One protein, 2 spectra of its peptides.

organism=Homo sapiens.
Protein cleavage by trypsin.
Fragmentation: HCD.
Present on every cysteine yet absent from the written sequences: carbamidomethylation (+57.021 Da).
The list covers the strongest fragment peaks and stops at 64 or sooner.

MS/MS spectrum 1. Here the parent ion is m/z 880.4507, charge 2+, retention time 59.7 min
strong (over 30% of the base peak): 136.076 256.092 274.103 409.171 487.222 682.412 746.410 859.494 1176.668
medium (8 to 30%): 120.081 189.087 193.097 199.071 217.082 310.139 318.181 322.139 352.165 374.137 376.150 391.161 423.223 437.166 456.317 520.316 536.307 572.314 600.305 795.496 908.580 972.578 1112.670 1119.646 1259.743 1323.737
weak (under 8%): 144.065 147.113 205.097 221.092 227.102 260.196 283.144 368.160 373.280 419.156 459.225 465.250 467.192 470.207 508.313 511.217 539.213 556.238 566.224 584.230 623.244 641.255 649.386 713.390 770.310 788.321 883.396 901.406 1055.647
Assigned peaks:
147.113	y1 +K
260.196	y2 +I
373.280	y3 +L
520.316	y4 +M(+15.99)
746.410	y6 +PE
859.494	y7 +L
972.578	y8 +L
1119.646	y9 +F
1176.668	y10 +G
1323.737	y11 +F
217.082	b2 +DT
274.103	b3 +G
437.166	b4 +Y
584.230	b5 +F
641.255	b6 +G
788.321	b7 +F
901.406	b8 +L
456.317	y4-CH4SO
682.412	y6-CH4SO
795.496	y7-CH4SO
908.580	y8-CH4SO
1055.647	y9-CH4SO
1112.670	y10-CH4SO
1259.743	y11-CH4SO
199.071	b2-H2O
256.092	b3-H2O
419.156	b4-H2O
566.224	b5-H2O
623.244	b6-H2O
770.310	b7-H2O
883.396	b8-H2O
189.087	a2
409.171	a4
556.238	a5
193.097	int GY-CO
205.097	int FG
221.092	int GY
227.102	int PE
318.181	int GFL
322.139	int TGY
352.165	int FGF
368.160	int GYF
374.137	int PEM(+15.99)
465.250	int FGFL
487.222	int LPEM(+15.99)
600.305	int PEM(+15.99)LI
120.081	immonium F
136.076	immonium Y
Proposed peptide: DTGYFGFLLPEM(+15.99)LIK
Probability: 99%

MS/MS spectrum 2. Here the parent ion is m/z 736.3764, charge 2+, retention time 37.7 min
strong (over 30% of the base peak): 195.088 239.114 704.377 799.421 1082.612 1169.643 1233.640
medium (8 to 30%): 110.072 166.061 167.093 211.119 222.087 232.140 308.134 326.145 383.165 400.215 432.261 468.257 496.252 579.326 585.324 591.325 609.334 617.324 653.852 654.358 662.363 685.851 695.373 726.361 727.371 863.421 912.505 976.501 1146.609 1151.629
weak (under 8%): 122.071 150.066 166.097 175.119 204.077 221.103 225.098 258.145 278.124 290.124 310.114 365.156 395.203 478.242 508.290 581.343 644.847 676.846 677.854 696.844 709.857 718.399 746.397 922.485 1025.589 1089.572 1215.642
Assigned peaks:
175.119	y1 +R
232.140	y2 +G
432.261	y4 +SI
579.326	y5 +F
726.361	y6 +M(+15.99)
863.421	y7 +H
976.501	y8 +I
1146.609	y10 +GL
1233.640	y11 +S
617.324	y11 2+
685.851	y12 2+ +H
239.114	b2 +TH
326.145	b3 +S
383.165	b4 +G
496.252	b5 +L
609.334	b6 +I
746.397	b7 +H
662.363	y6-CH4SO
799.421	y7-CH4SO
912.505	y8-CH4SO
1025.589	y9-CH4SO
1082.612	y10-CH4SO
1169.643	y11-CH4SO
1215.642	y11-H2O
585.324	y11-CH4SO 2+
653.852	y12-CH4SO 2+
676.846	y12-H2O 2+
221.103	b2-H2O
308.134	b3-H2O
365.156	b4-H2O
478.242	b5-H2O
591.325	b6-H2O
211.119	a2
468.257	a5
581.343	a6
718.399	a7
704.377	parent-CH4SO 2+
727.371	parent-H2O 2+
225.098	int HS
258.145	int SGL
395.203	int HSGL
110.072	immonium H
654.358	y12-CH4SO 2+ isotope
Proposed peptide: THSGLIHM(+15.99)FSIGR
Probability: 99%

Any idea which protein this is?
Carboxypeptidase A6 (CPA6, Q8N4T0).

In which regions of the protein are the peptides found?
THSGLIHMFSIGR (155-167), DTGYFGFLLPEMLIK (401-415).

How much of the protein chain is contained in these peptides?
Of 437 residues, they cover 28 (6%).